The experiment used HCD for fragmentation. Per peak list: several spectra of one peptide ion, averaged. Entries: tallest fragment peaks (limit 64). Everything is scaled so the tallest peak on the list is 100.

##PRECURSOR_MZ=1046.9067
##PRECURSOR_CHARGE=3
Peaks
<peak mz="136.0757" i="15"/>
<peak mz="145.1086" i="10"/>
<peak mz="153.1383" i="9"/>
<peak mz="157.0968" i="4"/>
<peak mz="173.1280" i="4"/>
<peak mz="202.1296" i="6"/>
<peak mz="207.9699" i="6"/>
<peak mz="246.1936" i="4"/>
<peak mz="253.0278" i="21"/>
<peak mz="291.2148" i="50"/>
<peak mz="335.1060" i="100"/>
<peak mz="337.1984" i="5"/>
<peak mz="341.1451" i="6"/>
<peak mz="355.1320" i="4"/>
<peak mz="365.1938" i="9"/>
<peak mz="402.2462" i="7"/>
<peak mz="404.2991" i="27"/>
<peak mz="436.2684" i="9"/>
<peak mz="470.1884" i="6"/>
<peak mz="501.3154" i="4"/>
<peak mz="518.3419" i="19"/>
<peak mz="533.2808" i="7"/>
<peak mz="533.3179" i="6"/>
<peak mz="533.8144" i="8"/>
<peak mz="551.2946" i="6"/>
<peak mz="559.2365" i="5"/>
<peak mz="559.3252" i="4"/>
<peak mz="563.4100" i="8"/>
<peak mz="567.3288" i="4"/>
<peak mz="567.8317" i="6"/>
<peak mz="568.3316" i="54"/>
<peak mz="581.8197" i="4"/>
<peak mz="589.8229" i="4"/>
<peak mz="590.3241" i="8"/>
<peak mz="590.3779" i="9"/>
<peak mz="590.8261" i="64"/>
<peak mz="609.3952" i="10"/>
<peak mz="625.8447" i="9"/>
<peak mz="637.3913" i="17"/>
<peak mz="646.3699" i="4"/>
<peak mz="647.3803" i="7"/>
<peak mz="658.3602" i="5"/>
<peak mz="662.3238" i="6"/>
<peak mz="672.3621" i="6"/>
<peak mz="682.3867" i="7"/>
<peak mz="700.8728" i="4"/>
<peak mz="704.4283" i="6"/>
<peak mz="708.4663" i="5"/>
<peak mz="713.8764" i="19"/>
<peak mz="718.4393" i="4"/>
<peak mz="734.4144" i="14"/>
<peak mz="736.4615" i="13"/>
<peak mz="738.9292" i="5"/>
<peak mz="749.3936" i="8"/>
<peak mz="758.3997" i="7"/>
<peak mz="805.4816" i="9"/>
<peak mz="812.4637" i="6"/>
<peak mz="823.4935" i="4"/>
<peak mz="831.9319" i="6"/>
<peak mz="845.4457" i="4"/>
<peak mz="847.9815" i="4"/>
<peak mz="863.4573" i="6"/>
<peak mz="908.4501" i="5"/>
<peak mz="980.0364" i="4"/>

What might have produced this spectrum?
1. (itraq4)-K(itraq4)GYVSLEDYTAFLIDK(itraq4)ESENIK(itraq4) | confident

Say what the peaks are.
590.83: b8++, 568.33: y7++, 291.21: y1, 404.30: y2, 713.88: b10-H2O++, 518.34: y3, 637.39: b3, 136.08: immonium Y, 734.41: y5, 736.46: b4, 609.40: a3, 145.11: intact tag, 625.84: y8++, 805.48: b5-H2O, 749.39: b11-H2O++, 533.81: b7++ M+1, 682.39: y9++, 402.25: internal-K(itraq4)E, 758.40: b11++, 647.38: y4, 863.46: y6, 672.36: b9++, 812.46: y11++, 533.32: b7++, 831.93: b12++, 708.47: a4, 738.93: y10++, 823.49: b5, 847.98: y12++, 581.82: b8-H2O++, 559.33: y7-H2O++, 845.45: y6-H2O, 501.32: y3-NH3, 980.04: y14++

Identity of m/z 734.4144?
Assignment for m/z 734.4144: y5, i.e. the last 5 residues (SENIK), charge 1+.